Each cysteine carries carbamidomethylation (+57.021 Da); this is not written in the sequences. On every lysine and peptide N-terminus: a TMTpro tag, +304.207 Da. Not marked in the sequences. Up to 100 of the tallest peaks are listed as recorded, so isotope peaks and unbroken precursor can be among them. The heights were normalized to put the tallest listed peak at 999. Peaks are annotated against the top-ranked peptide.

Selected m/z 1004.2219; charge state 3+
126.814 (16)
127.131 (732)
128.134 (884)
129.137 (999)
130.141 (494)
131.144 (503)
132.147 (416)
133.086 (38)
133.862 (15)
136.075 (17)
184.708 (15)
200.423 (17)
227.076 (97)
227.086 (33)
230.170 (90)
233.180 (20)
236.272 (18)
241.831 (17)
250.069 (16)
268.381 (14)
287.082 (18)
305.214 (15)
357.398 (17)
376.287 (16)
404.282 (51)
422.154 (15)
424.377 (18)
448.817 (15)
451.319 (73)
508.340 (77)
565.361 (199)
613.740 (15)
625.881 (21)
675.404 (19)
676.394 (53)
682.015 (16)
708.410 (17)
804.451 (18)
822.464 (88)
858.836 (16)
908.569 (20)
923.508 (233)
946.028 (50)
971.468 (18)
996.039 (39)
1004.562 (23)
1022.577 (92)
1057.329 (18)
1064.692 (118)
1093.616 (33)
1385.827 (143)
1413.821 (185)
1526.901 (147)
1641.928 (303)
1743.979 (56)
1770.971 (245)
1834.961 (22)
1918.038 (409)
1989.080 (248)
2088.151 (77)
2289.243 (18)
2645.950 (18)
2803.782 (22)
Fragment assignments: reporter ion at 127.131, reporter ion at 128.134, reporter ion at 129.137, reporter ion at 130.141, reporter ion at 131.144, reporter ion at 132.147, imm Y at 136.075, whole tag at 305.214, a1 at 376.287, b1 at 404.282, y1 at 451.319, y2 at 508.340, y3 at 565.361, b6 2+ at 625.881, y4-NH3 at 676.394, y5-H2O at 804.451, y5 at 822.464, y6 at 923.508, y7 at 1022.577, b4 at 1064.692, y8 at 1093.616, a7 at 1385.827, b7 at 1413.821, b8 at 1526.901, b9 at 1641.928, b10 at 1770.971, b11 at 1918.038, b12 at 1989.080, b13 at 2088.151
Sequence: VLKDEGYIDEFAVTEQGGK
Match confidence: almost certain, 99%
Mods: only the fixed ones | Error: -1.4 ppm | Explained intensity: 89% | Bonds covered: 14 of 18 | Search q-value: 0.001 | Order taken from the database: L2-D4, E5-G6, E15-Q16

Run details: Proteins were proteolysed with trypsin. For these measurements the instrument was Orbitrap Exploris 480. Charge deconvolution was applied to those fragments whose charge was readable.